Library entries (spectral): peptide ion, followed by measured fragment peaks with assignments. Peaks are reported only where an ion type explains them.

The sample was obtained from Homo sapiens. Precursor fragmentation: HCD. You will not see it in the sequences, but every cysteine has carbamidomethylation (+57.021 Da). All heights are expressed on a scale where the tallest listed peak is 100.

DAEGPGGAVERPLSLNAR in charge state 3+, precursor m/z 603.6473
	127.0868	4% = int(GP-CO)
	155.0814	4% = int(GP)
	158.0928	2% = y_1-NH3
	159.0764	61% = a_2
	169.0611	3% = b_2-H2O
	175.1189	11% = y_1
	187.0713	47% = b_2
	212.1032	3% = int(GPG)
	283.1400	3% = int(PGGA)
	316.1139	2% = b_3
	463.7819	17% = y_8²⁺
	473.2794	3% = y_4
	528.3028	14% = y_9²⁺
	560.3198	4% = y_5
	577.8353	26% = y_10²⁺
	613.3557	16% = y_11²⁺
	641.8648	30% = y_12²⁺
	661.8641	2% = y_13-NH3²⁺
	670.3749	44% = y_13²⁺
	709.8940	3% = y_14-H2O²⁺
	710.3955	4% = y_14-NH3²⁺
	718.9020	86% = y_14²⁺
	738.4078	9% = y_15-H2O²⁺
	738.9041	10% = y_15-NH3²⁺
	747.4120	100% = y_15²⁺
	770.4541	19% = y_7
	802.9247	10% = y_16-H2O²⁺
	811.9305	20% = y_16²⁺
	812.4321	24% = y_16²⁺ isotope
	1038.5695	4% = y_9-NH3
Confidence: high, 99%

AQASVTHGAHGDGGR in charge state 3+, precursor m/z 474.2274
	172.1064	3% = a_2
	183.0753	27% = b_2-NH3
	195.0863	2% = int(HG)
	200.1015	43% = b_2
	239.1118	2% = int(TH)
	271.1377	9% = b_3
	289.1594	28% = y_3
	299.6349	9% = y_6²⁺
	363.6675	4% = y_8²⁺
	432.1927	29% = y_9²⁺
	461.2067	21% = y_5
	482.7180	34% = y_10²⁺
	532.2518	14% = y_11²⁺
	575.7640	42% = y_12²⁺
	598.2653	13% = y_6
	602.2807	17% = y_13-H2O²⁺
	611.2856	100% = y_13²⁺
	666.7992	11% = y_14-NH3²⁺
	667.3005	12% = y_14-NH3²⁺ isotope
	669.3049	9% = y_7
	726.3222	46% = y_8
	845.3788	3% = y_9-H2O
	863.3912	21% = y_9
	964.4307	3% = y_10
Confidence: high, 99%

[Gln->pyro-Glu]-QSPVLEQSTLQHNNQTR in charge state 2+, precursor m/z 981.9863
	110.0722	3% = immonium H
	112.0876	1% = immonium R-NH3
	158.0920	2% = y_1-NH3
	169.1340	38% = int(PV-CO)
	175.1200	10% = y_1
	197.1290	5% = int(PV)
	243.1350	15% = int(LE)
	276.1671	14% = y_2
	278.1144	14% = b_3-H2O
	296.1257	38% = b_3
	310.2128	5% = int(PVL)
	367.1988	56% = a_4
	371.1935	11% = int(LEQ)
	395.1939	100% = b_4
	404.2279	5% = y_3
	439.2581	15% = int(PVLE)
	480.2839	3% = a_5
	508.2787	42% = b_5
	518.2651	17% = y_4
	609.3248	3% = a_6
	615.2838	4% = y_5-NH3
	632.3126	38% = y_5
	637.3233	24% = b_6
	747.3741	3% = b_7-H2O
	752.3505	5% = y_6-NH3
	765.3818	5% = b_7
	769.3712	60% = y_6
	880.4100	4% = y_7-NH3
	897.4313	30% = y_7
	1010.5144	15% = y_8
	1111.5702	10% = y_9
	1181.5782	5% = y_10-NH3
	1198.5992	30% = y_10
	1309.6259	8% = y_11-NH3
	1326.6404	19% = y_11
	1455.7100	14% = y_12
Confidence: high, 99%

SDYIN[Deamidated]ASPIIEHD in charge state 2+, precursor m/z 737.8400
	110.0715	5% = immonium H
	136.0755	100% = immonium Y
	175.0720	3% = a_2
	203.0659	11% = b_2
	271.1038	18% = y_2
	348.1187	3% = b_3-H2O
	366.1295	45% = b_3
	382.1339	4% = y_3-H2O
	400.1460	14% = y_3
	453.2693	3% = int(PIIE)
	479.2097	4% = b_4
	513.2309	11% = y_4
	723.3707	16% = y_6
	810.3959	13% = y_7
	881.4332	12% = y_8
	978.4564	4% = y_9-H2O
	996.4627	40% = y_9
	1109.5566	14% = y_10
Confidence: high, 99%